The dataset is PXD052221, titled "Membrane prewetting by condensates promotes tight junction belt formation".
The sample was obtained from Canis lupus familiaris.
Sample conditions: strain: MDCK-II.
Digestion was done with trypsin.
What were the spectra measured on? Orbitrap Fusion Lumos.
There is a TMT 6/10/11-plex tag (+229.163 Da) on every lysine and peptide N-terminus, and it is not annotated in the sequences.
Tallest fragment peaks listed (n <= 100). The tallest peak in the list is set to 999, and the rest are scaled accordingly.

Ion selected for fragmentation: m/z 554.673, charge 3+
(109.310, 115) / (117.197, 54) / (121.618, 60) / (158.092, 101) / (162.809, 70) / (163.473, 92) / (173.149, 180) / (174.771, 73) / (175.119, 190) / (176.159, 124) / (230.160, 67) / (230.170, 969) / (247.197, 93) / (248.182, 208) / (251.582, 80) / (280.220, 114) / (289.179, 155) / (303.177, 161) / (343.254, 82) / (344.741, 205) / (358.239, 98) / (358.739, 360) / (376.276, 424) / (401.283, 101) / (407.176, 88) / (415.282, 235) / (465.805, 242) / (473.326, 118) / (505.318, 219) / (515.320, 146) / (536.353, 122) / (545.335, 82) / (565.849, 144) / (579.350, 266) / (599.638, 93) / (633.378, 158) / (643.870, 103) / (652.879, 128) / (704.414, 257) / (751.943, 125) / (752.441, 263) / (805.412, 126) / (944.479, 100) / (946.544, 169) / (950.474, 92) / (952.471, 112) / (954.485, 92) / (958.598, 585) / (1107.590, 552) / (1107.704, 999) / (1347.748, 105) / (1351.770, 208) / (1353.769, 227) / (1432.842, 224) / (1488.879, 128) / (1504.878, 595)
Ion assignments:
- tag ion, 230.170
- b2 2+, 358.739
- y1, 376.276
- b3 2+, 415.282
- y2, 505.318
- b5 2+, 515.320
- b6 2+, 579.350
- y3, 633.378
- b7 2+, 643.870
- y4, 704.414
- y6, 946.544
- b4, 958.598
Peptide matches:
1. KELEAQEK	high
PTMs: only the fixed ones; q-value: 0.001; Protein match: Pescadillo homolog (PES1, A0A8P0SHP6); Species: Canis lupus; Neutral mass: 1660.997 Da; Order not shown by the fragments: K1-E2